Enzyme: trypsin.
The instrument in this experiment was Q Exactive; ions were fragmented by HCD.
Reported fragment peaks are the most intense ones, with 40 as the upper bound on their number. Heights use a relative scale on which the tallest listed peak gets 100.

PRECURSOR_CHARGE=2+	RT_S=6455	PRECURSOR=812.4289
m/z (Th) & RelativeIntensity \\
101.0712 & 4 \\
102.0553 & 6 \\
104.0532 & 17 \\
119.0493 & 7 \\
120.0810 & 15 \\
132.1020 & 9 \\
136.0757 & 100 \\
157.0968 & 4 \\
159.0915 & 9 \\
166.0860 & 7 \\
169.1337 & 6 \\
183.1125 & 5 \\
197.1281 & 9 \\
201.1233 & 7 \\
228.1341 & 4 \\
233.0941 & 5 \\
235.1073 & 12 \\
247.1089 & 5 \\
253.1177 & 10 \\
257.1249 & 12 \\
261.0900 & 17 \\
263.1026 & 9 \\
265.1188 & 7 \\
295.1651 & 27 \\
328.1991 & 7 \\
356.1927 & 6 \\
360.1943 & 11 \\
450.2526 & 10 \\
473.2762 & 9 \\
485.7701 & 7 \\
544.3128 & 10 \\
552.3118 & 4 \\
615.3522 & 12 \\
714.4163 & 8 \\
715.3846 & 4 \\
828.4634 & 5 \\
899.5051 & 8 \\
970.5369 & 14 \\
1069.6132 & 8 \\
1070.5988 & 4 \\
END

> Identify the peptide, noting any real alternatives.
VGAGAPVYLAAVMEYL, probability 0.99

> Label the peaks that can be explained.
imm E: 102.06
imm M: 104.05
y(1): 132.10
imm Y: 136.08
b(2): 157.10
int(PV-CO): 169.13
int(PV): 197.13
b(3): 228.13
int(ME-CO): 233.09
int(GAGA): 257.12
int(ME): 261.09
y(2): 295.17
a(5): 328.20
b(5): 356.19
int(PVY): 360.19
int(PVYL): 473.28
int(PVYLA): 544.31
b(7): 552.31
int(PVYLAA): 615.35
b(8): 715.38
b(9): 828.46
b(10): 899.51
b(11): 970.54
b(12): 1069.61

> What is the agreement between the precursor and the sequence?
Compared with the calculated m/z (812.4262), the error amounts to +3.3 ppm.

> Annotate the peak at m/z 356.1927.
At m/z 356.1927 the ion is b(5), which denotes the first 5 residues (VGAGA), charge 1+.